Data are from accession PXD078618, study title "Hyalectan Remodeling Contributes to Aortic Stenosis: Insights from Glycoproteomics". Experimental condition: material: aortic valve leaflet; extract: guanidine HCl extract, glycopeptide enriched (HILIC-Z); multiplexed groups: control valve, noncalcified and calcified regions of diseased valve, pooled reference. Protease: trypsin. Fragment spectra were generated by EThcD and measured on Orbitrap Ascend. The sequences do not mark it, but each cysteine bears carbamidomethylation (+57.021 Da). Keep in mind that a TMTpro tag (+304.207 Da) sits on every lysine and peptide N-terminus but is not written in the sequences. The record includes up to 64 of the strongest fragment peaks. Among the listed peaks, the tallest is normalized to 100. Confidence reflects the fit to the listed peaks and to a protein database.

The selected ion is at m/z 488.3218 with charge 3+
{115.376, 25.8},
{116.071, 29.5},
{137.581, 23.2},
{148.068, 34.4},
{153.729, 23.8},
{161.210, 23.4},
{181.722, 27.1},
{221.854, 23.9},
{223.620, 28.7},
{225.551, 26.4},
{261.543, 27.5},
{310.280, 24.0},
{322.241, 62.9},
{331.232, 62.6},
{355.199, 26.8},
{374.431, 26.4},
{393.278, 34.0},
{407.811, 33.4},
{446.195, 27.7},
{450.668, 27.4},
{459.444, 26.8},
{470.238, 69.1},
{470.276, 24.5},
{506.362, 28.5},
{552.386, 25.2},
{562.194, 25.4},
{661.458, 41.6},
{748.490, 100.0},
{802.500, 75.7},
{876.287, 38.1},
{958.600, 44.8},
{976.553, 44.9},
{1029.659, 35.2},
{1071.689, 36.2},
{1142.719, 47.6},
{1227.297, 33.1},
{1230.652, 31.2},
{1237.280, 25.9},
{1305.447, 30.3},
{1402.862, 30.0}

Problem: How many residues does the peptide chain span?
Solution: 8 amino acid residues.

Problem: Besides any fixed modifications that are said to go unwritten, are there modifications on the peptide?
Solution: No reportable modification.

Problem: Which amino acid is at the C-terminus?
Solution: That is lysine (K).

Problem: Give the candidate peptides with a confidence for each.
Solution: ALLEAPLK, probable, 90%

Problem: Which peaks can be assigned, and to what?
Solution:
  661.458 y_3 +PLK
  331.232 y_3++
  958.600 z_6
  1071.689 z_7 +L
  802.500 b_5
  393.278 c_1 +A
  506.362 c_2 +L
  748.490 c_4 +LE
  1029.659 c_7 +APL

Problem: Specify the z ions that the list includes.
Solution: z6 and z7.

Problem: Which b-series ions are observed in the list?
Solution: b5.

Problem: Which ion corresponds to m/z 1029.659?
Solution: m/z 1029.659 is c_7: the first 7 residues (ALLEAPL), charge 1+.

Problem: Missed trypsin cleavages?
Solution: No missed sites.